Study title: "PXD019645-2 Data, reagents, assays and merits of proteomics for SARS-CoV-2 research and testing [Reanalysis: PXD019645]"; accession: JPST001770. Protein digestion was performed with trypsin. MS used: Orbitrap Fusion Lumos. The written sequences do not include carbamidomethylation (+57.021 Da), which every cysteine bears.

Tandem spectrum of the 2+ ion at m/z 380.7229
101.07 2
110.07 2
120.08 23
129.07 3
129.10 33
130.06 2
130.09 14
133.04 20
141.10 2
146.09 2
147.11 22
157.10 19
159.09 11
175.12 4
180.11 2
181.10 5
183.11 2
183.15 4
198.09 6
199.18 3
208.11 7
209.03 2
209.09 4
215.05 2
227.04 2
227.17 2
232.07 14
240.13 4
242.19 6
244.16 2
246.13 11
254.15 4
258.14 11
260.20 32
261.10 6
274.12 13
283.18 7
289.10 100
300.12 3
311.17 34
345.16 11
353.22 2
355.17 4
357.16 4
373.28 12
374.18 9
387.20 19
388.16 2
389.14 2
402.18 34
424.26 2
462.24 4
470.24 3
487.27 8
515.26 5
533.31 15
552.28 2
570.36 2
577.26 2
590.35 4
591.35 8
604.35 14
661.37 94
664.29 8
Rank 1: VGACILK (99%)
Monoisotopic mass: 759.4313 Da; Error: -0.1 ppm; Matched intensity: 62%; Backbone bonds with an ion: 6 of 6; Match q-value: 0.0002
Fragment matches:
m/z 129.10: a(2)
m/z 130.09: y(1)-NH3
m/z 133.04: immonium C(cam)
m/z 147.11: y(1)
m/z 157.10: b(2)
m/z 242.19: y(2)-H2O
m/z 260.20: y(2)
m/z 289.10: internal GAC
m/z 345.16: internal ACI
m/z 373.28: y(3)
m/z 387.20: internal CIL
m/z 388.16: b(4)
m/z 402.18: internal GACI
m/z 533.31: y(4)
m/z 604.35: y(5)
m/z 661.37: y(6)